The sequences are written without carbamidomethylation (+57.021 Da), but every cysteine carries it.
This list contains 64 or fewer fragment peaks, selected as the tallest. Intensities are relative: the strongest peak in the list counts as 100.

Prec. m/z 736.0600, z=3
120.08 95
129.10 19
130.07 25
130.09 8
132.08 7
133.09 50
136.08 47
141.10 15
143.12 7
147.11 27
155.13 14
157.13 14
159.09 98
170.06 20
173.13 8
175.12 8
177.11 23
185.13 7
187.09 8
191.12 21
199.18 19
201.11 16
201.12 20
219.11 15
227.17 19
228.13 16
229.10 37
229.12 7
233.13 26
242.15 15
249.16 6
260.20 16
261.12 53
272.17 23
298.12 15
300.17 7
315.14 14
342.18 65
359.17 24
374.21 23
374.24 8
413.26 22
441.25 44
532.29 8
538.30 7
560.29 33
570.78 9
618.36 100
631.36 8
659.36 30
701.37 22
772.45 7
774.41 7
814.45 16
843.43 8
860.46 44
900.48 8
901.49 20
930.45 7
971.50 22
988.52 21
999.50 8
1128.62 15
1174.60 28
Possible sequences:
1. FAPMLVPYIWQNQPFNLK	confident
Chemical formula: C108H156N24O24S
Calculated monoisotopic mass: 2205.1445 Da
Mass error: +6.2 ppm
Share of listed intensity explained: 70%
Bonds covered: 10 of 17
Protein: Protein ecdysoneless homolog (ECD, O95905)
Residues: 46-63
Ion assignments: 120.08 is F immonium, 129.10 is y(1)-H2O, 130.09 is y(1)-NH3, 136.08 is Y immonium, 147.11 is y(1), 159.09 is W immonium, 191.12 is a(2), 201.11 is b(2)-H2O, 219.11 is b(2), 228.13 is internal-NL, 229.10 is internal-PM, 233.13 is internal-PY-CO, 260.20 is y(2), 261.12 is internal-PY, 300.17 is internal-IW, 315.14 is internal-WQ, 342.18 is internal-PML, 359.17 is internal-PFN, 374.21 is internal-PYI, 374.24 is y(3), 441.25 is internal-PMLV, 532.29 is a(5), 538.30 is internal-PMLVP, 560.29 is b(5), 618.36 is y(5), 631.36 is a(6), 659.36 is b(6), 701.37 is internal-PMLVPY, 774.41 is y(12)^2, 843.43 is y(7)-NH3, 860.46 is y(7), 971.50 is y(8)-NH3, 988.52 is y(8), 1174.60 is y(9)

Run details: Taxonomy: Homo sapiens. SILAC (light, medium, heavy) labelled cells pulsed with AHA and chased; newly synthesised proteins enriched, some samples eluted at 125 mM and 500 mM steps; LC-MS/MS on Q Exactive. Recorded for this sample: material: cells. The proteins had been digested by trypsin. Fragment ions were generated by HCD.